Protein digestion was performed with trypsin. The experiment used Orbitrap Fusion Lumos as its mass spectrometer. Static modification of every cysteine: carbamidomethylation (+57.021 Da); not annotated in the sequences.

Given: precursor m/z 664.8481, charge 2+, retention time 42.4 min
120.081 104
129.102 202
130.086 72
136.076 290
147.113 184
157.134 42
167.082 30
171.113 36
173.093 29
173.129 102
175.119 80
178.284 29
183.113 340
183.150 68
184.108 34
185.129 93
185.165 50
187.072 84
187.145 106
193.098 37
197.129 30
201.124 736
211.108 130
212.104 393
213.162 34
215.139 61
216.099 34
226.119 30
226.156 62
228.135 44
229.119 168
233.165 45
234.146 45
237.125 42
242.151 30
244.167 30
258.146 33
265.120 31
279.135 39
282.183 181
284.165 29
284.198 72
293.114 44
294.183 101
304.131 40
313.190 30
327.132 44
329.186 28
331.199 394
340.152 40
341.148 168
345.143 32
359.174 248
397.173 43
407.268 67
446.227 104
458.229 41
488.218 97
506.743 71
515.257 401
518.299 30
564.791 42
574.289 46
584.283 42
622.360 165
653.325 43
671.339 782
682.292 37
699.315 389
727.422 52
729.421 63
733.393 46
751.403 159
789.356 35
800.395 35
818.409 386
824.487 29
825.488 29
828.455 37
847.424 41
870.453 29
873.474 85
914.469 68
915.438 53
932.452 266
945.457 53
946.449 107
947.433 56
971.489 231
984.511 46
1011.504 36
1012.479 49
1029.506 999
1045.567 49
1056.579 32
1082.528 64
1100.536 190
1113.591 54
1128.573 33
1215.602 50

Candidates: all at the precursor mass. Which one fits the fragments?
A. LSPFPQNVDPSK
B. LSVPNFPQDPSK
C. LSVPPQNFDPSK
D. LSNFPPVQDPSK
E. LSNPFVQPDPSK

Select B (LSVPNFPQDPSK).

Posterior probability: 99%
Fragment ions:
m/z 120.081: imm F
m/z 129.102: y1-H2O
m/z 130.086: y1-NH3
m/z 147.113: y1
m/z 173.129: a2
m/z 183.113: b2-H2O
m/z 184.108: int PN-CO
m/z 197.129: int VP
m/z 201.124: b2
m/z 212.104: int PN
m/z 226.119: int PQ
m/z 234.146: y2
m/z 282.183: b3-H2O
m/z 284.165: int SVP
m/z 313.190: y3-H2O
m/z 331.199: y3
m/z 341.148: int PQD
m/z 359.174: int PNF
m/z 446.227: y4
m/z 488.218: int FPQD
m/z 506.743: y9-NH3²⁺
m/z 515.257: y9²⁺
m/z 564.791: y10²⁺
m/z 574.289: y5
m/z 584.283: int PNFPQ
m/z 653.325: y6-H2O
m/z 671.339: y6
m/z 699.315: int PNFPQD
m/z 800.395: y7-H2O
m/z 818.409: y7
m/z 932.452: y8
m/z 1011.504: y9-H2O
m/z 1012.479: y9-NH3
m/z 1029.506: y9
m/z 1128.573: y10
m/z 1215.602: y11